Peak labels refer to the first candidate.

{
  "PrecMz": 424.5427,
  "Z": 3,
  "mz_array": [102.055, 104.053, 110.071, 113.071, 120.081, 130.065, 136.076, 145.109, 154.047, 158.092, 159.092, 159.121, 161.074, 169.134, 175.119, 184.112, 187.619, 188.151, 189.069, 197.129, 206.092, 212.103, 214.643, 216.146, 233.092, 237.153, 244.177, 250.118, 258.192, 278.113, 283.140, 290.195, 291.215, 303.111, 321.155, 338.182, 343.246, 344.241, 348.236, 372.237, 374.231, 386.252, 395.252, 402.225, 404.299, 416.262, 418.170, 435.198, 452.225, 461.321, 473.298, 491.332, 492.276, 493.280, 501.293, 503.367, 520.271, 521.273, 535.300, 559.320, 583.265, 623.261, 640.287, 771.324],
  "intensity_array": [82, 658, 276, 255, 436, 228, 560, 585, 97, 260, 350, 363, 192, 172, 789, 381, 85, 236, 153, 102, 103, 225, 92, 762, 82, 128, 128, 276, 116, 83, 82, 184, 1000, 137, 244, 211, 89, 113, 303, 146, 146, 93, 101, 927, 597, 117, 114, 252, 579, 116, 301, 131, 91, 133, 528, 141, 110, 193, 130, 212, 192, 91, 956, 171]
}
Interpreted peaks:
y1+ 175.119
y2+ 338.182
y3+ 452.225
y4+ 583.265
y5+ 640.287
y6+ 771.324
b1+ 216.146
b2+ 402.225
b3+ 501.293
y1-NH3+ 158.092
y2-NH3+ 321.155
y3-NH3+ 435.198
y5-NH3+ 623.261
a1+ 188.151
a2+ 374.231
a3+ 473.298
int(MG-CO) 161.074
int(MG) 189.069
int(NY-CO) 250.118
int(NY) 278.113
int(GMN) 303.111
imm M 104.053
imm Y 136.076
imm W 159.092
intact tag 145.109
Call: [iTRAQ4plex]-AWVMGMNYR - 0.99
Mods: an iTRAQ 4-plex tag on the N-terminus | Error: -0.8 ppm | Backbone bonds with an ion: 8 of 8 | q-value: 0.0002 | Neutral mass: 1270.606 Da | Specificity: one end was not made by the enzyme | Order not fixed by the main ion series: none

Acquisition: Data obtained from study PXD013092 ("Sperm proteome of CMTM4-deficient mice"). The biological source of the sample is Mus musculus. Sample details: material: sperm; itraq mix: Cmtm4 knockout and wild type. Digested with trypsin. Data were collected on Q Exactive.